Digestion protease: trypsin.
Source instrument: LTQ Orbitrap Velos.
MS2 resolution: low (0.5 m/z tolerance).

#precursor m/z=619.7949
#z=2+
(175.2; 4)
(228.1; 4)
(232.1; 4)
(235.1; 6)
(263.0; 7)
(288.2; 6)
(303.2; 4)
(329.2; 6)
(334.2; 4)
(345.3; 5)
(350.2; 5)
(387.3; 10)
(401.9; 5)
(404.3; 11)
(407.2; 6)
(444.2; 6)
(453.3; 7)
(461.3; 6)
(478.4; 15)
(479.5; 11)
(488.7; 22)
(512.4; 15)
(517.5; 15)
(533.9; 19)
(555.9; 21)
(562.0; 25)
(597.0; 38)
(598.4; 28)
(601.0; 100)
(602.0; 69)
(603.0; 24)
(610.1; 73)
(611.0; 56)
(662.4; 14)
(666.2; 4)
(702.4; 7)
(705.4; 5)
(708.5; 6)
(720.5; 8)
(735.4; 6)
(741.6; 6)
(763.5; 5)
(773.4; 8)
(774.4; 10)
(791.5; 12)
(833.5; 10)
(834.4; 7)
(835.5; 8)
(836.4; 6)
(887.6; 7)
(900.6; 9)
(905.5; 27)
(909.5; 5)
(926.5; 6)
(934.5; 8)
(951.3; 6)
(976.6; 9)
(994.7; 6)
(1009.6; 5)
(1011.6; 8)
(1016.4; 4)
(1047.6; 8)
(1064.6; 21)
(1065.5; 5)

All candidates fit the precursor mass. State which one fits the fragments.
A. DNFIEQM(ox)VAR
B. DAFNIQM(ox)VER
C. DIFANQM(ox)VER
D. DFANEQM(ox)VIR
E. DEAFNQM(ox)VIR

Selected: D, DFANEQM(ox)VIR. Matched b and y ion counts: 5 for A, 8 for B, 4 for C, 16 for D and 10 for E.

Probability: 0.99
Peak assignments:
y1 175.2
a2 235.1
y2 288.2
b3 334.2
y3 387.3
y7++ 453.3
y8++ 488.7
y5 662.4
b6 705.4
y6-H2O 773.4
y6 791.5
y7-H2O 887.6
y7 905.5
b8-NH3 934.5
y8 976.6
b9-NH3 1047.6
b9 1064.6
b9 iso1 1065.5